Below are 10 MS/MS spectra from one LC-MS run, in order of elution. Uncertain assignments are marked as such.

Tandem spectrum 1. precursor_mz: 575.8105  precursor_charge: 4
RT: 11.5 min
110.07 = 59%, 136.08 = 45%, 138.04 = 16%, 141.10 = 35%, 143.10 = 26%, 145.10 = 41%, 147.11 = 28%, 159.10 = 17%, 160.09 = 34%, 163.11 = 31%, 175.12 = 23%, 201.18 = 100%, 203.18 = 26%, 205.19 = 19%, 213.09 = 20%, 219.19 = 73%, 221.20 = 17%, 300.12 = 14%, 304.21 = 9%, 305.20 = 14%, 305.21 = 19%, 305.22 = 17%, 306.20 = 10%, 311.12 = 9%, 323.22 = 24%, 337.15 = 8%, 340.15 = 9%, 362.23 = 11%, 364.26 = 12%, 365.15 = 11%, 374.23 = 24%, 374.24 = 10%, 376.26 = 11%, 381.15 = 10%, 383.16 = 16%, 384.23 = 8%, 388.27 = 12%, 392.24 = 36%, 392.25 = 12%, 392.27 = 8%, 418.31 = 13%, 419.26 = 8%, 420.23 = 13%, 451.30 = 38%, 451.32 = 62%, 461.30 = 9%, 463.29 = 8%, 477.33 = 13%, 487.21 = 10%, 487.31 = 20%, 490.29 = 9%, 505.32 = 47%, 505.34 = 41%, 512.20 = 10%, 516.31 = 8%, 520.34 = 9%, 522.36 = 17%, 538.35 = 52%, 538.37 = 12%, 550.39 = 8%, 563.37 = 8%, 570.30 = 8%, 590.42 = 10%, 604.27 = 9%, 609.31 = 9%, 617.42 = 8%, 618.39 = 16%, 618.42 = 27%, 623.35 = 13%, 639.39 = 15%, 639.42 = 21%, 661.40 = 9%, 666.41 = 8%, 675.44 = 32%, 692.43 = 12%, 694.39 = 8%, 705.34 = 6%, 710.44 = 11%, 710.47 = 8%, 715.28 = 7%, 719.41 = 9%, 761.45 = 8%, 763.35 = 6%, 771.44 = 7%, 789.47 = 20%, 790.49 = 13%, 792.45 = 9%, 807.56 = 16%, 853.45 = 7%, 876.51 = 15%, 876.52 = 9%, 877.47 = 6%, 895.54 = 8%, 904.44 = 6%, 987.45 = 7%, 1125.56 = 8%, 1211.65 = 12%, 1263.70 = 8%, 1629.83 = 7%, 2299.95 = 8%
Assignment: (itraq8)-SLLGNSPDSTEGQATSK(itraq8)
Estimated confidence: 99%
Other possibilities: n/a
Share of listed intensity explained: 18%
Order not fixed by the main ion series: S1-L3, P7-Q13
Fragment assignments: y1 at 451.32; y2 at 538.35; y3 at 639.39; y4 at 710.44; b3 at 618.42; b4 at 675.44; b5 at 789.47; b6 at 876.51; y2-H2O at 520.34; y4-H2O at 692.43; b2-H2O at 487.31; a2 at 477.33; a3 at 590.42; intact tag at 305.21

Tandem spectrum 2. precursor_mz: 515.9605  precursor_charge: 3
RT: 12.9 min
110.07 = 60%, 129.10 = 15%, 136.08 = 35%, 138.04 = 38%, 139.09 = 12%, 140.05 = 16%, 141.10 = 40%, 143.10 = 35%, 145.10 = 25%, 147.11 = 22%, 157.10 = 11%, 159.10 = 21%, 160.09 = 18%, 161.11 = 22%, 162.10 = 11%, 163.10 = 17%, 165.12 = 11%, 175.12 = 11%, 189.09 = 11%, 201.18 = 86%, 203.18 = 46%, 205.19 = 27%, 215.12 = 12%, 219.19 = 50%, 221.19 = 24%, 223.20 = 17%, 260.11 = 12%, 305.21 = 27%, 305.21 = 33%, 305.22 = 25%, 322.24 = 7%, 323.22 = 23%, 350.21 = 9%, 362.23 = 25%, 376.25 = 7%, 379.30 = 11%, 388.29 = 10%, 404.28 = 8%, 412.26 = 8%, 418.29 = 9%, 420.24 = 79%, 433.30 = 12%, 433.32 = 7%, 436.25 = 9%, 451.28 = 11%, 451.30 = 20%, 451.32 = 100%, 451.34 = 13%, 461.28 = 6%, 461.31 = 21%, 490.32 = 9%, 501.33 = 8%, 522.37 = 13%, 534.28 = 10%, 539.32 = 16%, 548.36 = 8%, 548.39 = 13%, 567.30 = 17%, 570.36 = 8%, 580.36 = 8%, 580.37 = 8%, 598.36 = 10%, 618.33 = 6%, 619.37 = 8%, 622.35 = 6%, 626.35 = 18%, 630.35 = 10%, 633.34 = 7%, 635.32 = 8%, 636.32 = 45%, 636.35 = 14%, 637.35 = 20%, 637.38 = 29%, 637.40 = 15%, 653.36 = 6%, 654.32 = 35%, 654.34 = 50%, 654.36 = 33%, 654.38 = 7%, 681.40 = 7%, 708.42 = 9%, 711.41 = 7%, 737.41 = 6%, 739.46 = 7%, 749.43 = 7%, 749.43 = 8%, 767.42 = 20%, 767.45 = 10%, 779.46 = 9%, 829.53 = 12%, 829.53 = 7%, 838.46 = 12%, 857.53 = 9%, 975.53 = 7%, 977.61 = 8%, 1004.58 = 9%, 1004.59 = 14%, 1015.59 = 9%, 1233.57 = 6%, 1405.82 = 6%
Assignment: (itraq8)-DFSIAAGEK(itraq8)
Estimated confidence: 99%
Other possibilities: n/a
Share of listed intensity explained: 24%
Order not fixed by the main ion series: none
Fragment assignments: y1 at 451.32; y2 at 580.36; y3 at 637.38; y4 at 708.42; y5 at 779.46; b1 at 420.24; b2 at 567.30; b3 at 654.34; b4 at 767.42; b5 at 838.46; y3-H2O at 619.37; b3-H2O at 636.32; b4-H2O at 749.43; a2 at 539.32; a3 at 626.35

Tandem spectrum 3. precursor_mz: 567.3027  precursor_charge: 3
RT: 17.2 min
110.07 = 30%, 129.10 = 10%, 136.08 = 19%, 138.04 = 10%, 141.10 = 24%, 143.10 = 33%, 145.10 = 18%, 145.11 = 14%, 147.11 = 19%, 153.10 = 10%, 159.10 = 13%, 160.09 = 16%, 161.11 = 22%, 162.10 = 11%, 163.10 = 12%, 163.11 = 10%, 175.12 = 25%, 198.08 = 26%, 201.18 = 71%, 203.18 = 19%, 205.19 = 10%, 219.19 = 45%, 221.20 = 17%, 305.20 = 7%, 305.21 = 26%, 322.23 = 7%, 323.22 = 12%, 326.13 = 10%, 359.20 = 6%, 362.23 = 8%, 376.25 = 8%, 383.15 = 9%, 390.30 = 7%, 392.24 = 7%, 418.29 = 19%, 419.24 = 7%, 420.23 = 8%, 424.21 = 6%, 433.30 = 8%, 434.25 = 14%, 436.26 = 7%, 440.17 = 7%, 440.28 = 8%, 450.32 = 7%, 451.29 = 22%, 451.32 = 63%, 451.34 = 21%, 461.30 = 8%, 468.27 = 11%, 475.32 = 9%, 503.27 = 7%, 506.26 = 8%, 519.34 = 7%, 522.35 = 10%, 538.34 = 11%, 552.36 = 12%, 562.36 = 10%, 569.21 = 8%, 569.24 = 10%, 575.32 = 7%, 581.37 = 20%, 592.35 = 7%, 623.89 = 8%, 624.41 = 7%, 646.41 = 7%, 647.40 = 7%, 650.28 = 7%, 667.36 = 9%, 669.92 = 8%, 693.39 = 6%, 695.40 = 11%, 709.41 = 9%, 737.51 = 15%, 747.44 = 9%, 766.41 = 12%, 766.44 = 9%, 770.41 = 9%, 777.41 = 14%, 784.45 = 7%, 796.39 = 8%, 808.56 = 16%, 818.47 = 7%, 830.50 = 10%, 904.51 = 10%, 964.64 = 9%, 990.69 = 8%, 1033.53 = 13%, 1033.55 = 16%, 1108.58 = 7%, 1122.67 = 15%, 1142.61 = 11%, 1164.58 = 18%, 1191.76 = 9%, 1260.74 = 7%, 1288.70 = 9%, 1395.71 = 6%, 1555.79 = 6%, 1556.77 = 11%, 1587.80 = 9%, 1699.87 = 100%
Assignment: (itraq8)-MRPSQEMLTFR
Estimated confidence: 90%
Other possibilities: n/a
Share of listed intensity explained: 8%
Order not fixed by the main ion series: S4-Q5, L8-F10
Fragment assignments: y1 at 175.12; y5 at 667.36; y6 at 796.39; y8++ at 506.26; b1 at 436.26; b2 at 592.35; b5 at 904.51; b6 at 1033.55; b7 at 1164.58; b2-NH3 at 575.32

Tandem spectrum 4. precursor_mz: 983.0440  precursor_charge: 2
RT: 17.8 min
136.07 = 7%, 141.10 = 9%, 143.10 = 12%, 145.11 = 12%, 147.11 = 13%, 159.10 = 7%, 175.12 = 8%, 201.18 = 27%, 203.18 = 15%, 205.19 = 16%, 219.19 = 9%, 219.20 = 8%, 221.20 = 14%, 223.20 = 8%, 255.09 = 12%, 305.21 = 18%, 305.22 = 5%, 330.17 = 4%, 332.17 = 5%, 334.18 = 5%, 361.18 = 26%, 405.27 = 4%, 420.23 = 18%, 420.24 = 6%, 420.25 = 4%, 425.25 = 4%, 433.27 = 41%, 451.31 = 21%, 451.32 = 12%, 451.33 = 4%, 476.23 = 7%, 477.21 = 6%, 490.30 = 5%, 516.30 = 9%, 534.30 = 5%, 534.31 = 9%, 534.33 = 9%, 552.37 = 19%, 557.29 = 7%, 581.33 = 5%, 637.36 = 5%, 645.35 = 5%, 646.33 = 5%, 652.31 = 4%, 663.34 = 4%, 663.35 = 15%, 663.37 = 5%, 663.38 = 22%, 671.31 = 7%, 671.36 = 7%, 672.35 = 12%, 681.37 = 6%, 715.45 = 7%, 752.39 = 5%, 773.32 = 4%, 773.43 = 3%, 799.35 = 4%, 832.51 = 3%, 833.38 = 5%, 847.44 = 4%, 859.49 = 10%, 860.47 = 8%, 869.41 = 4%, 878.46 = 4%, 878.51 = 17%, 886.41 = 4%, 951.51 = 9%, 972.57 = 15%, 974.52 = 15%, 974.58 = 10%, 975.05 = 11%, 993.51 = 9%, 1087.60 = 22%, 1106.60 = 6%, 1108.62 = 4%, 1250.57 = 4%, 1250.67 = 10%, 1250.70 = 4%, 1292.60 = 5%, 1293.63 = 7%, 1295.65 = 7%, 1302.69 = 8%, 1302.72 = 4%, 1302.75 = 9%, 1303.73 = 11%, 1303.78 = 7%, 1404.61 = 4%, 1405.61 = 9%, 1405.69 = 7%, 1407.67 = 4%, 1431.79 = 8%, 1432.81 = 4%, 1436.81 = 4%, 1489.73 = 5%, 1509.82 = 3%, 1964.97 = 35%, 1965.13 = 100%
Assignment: (itraq8)-QTEPVIDYYTK(itraq8)
Estimated confidence: 99%
Other possibilities: n/a
Share of listed intensity explained: 25%
Order not fixed by the main ion series: P4-V5
Fragment assignments: y1 at 451.32; y2 at 552.37; y4 at 878.51; y5 at 993.51; y6 at 1106.60; y8 at 1302.72; y9 at 1431.79; b1 at 433.27; b2 at 534.31; b3 at 663.37; b5 at 859.49; b6 at 972.57; b7 at 1087.60; b8 at 1250.67; y4-H2O at 860.47; b2-H2O at 516.30; b3-H2O at 645.35; b3-NH3 at 646.33; a1 at 405.27; parent-NH3++ at 974.52; imm(Y) at 136.07

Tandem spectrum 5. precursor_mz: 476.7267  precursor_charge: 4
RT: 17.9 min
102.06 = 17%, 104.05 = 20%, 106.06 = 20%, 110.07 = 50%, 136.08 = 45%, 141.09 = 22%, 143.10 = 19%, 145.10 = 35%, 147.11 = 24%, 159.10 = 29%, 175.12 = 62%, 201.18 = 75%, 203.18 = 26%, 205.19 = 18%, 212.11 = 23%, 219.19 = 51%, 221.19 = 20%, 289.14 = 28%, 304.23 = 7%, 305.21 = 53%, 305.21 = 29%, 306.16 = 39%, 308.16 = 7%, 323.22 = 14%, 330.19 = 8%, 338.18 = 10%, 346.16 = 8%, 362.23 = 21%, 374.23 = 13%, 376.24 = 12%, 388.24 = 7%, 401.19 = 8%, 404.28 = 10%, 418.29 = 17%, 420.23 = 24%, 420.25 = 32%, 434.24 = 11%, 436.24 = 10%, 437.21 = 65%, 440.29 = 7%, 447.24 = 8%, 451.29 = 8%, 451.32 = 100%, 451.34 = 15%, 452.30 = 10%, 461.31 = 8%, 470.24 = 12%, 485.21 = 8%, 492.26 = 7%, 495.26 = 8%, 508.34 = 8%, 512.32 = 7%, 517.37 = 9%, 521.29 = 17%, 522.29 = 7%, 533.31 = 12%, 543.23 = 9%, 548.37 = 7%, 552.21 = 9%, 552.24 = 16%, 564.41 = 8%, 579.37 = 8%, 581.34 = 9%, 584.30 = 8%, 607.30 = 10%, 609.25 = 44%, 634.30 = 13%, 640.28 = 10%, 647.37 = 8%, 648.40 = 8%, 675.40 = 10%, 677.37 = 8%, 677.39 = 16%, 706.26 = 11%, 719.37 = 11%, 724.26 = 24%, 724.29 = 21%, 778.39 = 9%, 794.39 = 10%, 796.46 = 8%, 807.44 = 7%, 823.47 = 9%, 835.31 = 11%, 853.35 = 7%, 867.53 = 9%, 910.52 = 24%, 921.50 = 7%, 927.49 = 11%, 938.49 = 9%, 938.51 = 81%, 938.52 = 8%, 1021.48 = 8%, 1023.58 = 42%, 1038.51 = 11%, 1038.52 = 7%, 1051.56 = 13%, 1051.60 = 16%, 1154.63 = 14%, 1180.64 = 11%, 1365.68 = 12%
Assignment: (itraq8)-TDRFNLEDGDMMR
Estimated confidence: 99%
Other possibilities: n/a
Share of listed intensity explained: 24%
Order not fixed by the main ion series: T1-D2, F4-N5
Fragment assignments: y1 at 175.12; y2 at 306.16; y3 at 437.21; y4 at 552.24; y5 at 609.25; y6 at 724.26; b2 at 521.29; b3 at 677.39; b5 at 938.49; b6 at 1051.60; b7 at 1180.64; y2-NH3 at 289.14; y6-H2O at 706.26; y7-H2O at 835.31; b3-H2O++ at 330.19; b4-NH3 at 807.44; imm(E) at 102.06; imm(M) at 104.05; intact tag at 305.21

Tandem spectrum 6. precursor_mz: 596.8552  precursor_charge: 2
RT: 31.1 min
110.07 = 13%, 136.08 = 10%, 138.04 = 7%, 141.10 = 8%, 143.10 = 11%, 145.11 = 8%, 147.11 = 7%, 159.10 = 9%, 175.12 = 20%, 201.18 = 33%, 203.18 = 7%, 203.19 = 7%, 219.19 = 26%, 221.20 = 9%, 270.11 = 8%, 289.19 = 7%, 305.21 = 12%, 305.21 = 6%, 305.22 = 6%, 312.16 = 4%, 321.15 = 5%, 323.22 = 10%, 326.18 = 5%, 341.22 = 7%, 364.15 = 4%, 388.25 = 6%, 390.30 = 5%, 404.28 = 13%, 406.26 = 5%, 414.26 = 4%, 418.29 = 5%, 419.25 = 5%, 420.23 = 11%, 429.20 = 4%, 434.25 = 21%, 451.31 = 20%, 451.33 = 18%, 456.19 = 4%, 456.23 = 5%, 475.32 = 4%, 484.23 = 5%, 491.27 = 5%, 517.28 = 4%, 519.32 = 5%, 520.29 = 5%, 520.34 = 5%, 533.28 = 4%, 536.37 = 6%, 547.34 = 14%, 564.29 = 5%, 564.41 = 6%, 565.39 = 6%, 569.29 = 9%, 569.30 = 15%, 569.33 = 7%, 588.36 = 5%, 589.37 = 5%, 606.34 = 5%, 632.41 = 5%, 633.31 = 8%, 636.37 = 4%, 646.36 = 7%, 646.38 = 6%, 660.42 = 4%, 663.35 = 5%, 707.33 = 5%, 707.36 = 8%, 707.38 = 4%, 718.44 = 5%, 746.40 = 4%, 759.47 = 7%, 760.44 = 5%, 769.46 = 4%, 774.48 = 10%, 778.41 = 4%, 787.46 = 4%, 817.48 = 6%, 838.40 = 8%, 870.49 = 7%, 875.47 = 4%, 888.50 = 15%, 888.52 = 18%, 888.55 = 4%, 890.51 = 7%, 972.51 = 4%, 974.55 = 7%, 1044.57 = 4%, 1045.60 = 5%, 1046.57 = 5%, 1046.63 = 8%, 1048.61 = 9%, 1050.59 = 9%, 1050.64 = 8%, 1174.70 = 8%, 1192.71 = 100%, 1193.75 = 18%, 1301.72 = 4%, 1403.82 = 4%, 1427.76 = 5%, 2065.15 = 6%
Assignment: (itraq8)-ELLNLMR
Estimated confidence: 80%
Other possibilities: (itraq8)-ELLLMNR (10%)
The fragments do not clearly separate these candidates.
Fragment assignments (first sequence): y1 at 175.12; y3 at 419.25; y4 at 533.28; y5 at 646.38; b1 at 434.25; b2 at 547.34; b3 at 660.42; b4 at 774.48; a1 at 406.26; parent at 1192.71; intact tag at 305.21

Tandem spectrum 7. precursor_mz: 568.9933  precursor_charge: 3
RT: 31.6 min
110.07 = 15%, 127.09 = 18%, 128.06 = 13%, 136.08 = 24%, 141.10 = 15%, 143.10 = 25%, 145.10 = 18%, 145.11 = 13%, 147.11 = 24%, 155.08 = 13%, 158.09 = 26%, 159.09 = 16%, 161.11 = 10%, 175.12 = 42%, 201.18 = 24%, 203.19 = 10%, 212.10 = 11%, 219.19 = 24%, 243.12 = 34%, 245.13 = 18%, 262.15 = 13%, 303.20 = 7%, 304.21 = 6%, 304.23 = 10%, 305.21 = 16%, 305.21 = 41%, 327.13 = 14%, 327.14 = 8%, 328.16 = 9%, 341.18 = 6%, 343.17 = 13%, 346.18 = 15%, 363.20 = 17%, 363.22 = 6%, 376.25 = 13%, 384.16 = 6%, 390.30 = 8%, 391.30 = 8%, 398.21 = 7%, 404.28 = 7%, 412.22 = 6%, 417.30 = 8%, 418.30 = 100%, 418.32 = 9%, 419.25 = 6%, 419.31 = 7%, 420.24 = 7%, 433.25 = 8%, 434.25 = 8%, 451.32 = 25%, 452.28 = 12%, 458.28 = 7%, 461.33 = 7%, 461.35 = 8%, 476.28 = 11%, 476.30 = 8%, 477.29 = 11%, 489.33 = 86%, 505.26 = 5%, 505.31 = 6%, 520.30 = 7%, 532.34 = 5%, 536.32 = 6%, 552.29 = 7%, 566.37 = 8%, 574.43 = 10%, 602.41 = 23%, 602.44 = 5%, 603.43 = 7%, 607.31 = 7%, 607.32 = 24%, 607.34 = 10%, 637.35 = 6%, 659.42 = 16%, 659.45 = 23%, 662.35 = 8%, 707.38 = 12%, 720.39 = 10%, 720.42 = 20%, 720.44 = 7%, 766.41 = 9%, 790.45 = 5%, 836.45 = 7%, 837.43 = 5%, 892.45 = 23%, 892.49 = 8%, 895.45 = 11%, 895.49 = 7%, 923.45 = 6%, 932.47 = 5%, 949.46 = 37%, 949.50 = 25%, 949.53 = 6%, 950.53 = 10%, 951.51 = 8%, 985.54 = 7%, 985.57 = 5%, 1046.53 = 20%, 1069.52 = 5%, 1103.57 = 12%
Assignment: (itraq8)-IALGPGGDLMLTSR
Estimated confidence: 99%
Other possibilities: n/a
Share of listed intensity explained: 41%
Order not fixed by the main ion series: G7-D8
Fragment assignments: y1 at 175.12; y2 at 262.15; y3 at 363.20; y4 at 476.28; y5 at 607.32; y6 at 720.42; y8 at 892.45; y9 at 949.46; y10 at 1046.53; y11++ at 552.29; b1 at 418.30; b2 at 489.33; b3 at 602.41; b4 at 659.45; b8 at 985.57; y1-NH3 at 158.09; y3-NH3 at 346.18; y4-H2O at 458.28; a1 at 390.30; a2 at 461.33; a3 at 574.43; int GPG at 212.10; intact tag at 305.21

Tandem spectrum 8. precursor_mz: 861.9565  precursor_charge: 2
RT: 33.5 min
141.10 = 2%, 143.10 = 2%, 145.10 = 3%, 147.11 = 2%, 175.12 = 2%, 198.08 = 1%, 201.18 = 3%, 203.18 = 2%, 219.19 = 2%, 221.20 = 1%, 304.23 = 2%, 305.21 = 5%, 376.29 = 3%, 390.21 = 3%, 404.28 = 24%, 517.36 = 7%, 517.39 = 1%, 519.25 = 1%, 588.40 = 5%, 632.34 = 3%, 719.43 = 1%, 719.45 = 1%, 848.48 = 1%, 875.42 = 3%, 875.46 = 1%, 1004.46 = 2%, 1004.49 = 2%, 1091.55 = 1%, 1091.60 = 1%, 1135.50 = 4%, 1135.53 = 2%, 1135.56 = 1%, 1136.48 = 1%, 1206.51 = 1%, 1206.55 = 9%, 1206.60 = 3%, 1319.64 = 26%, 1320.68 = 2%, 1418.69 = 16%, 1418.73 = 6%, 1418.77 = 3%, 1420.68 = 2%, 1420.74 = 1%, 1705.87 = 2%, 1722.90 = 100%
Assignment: (itraq8)-VLAMENELEQSR
Estimated confidence: 99%
Other possibilities: n/a
Share of listed intensity explained: 74%
Order not fixed by the main ion series: N6-E7, Q10-S11
Fragment assignments: y1 at 175.12; y3 at 390.21; y4 at 519.25; y5 at 632.34; y7 at 875.42; y8 at 1004.46; y9 at 1135.50; y10 at 1206.55; y11 at 1319.64; b1 at 404.28; b2 at 517.36; b3 at 588.40; b4 at 719.45; b5 at 848.48; a1 at 376.29; parent at 1722.90; intact tag at 305.21

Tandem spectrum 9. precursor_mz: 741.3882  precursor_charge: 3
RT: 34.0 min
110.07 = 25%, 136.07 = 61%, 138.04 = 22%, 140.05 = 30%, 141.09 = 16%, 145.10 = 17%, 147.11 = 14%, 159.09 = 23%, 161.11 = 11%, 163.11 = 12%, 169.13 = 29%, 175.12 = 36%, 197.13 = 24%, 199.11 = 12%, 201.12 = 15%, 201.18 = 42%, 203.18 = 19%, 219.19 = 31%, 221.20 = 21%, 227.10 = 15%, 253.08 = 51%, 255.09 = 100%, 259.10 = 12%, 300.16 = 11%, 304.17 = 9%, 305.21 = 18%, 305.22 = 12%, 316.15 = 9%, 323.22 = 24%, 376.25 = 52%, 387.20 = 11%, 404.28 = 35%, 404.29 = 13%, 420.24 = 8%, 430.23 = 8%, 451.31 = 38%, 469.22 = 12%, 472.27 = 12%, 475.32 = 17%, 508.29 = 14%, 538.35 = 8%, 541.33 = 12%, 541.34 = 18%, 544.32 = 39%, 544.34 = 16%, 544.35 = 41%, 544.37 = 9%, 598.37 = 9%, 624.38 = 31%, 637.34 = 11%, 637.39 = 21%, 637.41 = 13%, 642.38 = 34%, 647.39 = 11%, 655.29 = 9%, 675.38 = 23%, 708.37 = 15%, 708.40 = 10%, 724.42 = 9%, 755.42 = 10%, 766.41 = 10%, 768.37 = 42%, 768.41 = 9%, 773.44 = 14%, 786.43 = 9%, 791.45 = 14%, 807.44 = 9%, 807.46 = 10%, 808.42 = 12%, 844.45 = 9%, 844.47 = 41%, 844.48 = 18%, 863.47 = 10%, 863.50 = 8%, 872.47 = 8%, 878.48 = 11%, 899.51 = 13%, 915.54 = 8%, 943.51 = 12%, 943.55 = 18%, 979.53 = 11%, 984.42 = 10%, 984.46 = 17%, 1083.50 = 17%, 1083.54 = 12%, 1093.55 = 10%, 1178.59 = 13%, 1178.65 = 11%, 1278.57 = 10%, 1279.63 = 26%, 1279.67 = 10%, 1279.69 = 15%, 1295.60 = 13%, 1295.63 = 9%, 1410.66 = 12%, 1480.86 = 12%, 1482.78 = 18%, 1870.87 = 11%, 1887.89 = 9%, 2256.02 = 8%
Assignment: (itraq8)-VHTMAVPVVTDLGEMYR
Estimated confidence: 99%
Other possibilities: n/a
Share of listed intensity explained: 25%
Order not fixed by the main ion series: P7-V8, T10-D11, G13-E14, M15-Y16
Fragment assignments: y1 at 175.12; y3 at 469.22; y5 at 655.29; y6 at 768.37; y8 at 984.46; y9 at 1083.50; y11 at 1279.63; b1 at 404.28; b2 at 541.34; b3 at 642.38; b4 at 773.44; b5 at 844.47; b6 at 943.55; b6++ at 472.27; b3-H2O at 624.38; b4-H2O at 755.42; int VTD at 316.15; imm(H) at 110.07; imm(Y) at 136.07

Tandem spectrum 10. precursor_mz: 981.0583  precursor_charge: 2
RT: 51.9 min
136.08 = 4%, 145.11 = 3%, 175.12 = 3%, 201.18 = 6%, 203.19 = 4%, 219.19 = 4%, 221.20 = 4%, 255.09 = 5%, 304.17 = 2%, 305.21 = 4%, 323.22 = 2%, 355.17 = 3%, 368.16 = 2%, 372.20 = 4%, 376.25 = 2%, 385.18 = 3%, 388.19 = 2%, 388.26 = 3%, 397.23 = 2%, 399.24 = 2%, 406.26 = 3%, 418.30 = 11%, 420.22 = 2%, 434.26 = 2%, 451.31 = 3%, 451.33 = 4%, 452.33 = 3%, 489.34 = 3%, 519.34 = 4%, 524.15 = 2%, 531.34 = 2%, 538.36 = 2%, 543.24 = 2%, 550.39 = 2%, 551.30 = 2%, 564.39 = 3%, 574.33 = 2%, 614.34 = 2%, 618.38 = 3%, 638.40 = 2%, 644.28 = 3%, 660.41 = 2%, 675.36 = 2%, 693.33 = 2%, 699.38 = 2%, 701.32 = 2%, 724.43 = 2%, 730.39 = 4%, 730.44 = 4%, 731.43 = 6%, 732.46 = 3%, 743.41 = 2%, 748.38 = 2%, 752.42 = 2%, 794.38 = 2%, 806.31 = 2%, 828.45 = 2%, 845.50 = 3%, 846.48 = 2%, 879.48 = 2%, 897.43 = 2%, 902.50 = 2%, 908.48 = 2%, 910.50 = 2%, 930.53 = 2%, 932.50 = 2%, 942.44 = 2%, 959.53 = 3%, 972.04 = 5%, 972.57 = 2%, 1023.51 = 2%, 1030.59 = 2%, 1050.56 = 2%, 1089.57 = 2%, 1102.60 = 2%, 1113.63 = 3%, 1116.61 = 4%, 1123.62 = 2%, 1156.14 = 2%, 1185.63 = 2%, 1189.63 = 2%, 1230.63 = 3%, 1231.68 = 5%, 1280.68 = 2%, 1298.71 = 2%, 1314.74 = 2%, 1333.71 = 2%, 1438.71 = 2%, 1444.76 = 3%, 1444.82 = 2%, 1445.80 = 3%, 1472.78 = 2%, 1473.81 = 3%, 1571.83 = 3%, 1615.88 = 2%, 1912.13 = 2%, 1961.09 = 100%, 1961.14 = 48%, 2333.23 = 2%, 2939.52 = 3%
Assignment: (itraq8)-IAELNSAIDGVSAQLR
Estimated confidence: 90%
Other possibilities: n/a
Share of listed intensity explained: 36%
Order not fixed by the main ion series: S6-D9, G10-V11, S12-L15
Fragment assignments: y1 at 175.12; y5 at 574.33; y11 at 1116.61; y12 at 1230.63; y14 at 1472.78; b1 at 418.30; b3 at 618.38; b5 at 845.50; b9 at 1231.68; y3-NH3 at 399.24; parent-H2O++ at 972.04; parent at 1961.09; intact tag at 305.21

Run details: Taxon: Arachis hypogaea. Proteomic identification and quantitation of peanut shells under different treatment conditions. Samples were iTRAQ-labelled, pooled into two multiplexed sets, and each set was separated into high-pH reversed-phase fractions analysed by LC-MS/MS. Conditions of this sample: run type: fraction series; material: shell; extract: high-pH reversed-phase peptide fraction; itraq channels: mixed treatment conditions. The peptides result from digestion with trypsin. The peptides were measured on TripleTOF 5600.